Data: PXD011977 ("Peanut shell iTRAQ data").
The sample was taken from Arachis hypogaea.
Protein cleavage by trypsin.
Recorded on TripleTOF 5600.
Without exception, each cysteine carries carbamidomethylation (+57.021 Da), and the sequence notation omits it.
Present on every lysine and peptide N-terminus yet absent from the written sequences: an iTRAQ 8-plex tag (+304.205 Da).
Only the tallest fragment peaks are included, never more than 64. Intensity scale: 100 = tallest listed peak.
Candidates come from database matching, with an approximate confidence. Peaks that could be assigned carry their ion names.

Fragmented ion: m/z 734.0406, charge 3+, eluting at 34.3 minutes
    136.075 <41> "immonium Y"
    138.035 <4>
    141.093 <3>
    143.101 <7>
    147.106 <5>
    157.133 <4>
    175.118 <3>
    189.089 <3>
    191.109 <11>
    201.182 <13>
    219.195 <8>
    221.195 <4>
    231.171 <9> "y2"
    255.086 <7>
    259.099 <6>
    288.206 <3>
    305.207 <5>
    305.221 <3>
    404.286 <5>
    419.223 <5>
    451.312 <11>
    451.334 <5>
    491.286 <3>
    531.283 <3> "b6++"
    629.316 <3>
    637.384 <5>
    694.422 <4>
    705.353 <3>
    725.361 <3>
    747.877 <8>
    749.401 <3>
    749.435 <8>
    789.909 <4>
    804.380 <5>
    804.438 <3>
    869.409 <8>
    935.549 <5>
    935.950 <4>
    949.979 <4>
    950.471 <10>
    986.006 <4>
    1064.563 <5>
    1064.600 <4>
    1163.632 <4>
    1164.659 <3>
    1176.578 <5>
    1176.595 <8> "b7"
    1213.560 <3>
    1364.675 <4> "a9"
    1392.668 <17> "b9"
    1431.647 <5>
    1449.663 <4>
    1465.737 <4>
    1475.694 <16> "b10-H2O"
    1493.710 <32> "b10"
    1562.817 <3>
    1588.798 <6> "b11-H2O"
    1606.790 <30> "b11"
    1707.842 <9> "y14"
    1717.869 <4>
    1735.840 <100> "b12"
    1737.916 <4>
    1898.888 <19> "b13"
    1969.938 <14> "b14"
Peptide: STWRPEDSETLEYAIV
Conf.: confident, 99%
Mods: only the fixed ones
Cleavages seen: 9 of 15
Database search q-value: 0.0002
Protein match: Methyltransferase (Ahy_A10g048378, A0A445B4Z9)
Stretches of unproven order: S1-T2, W3-E6, S8-E9, I15-V16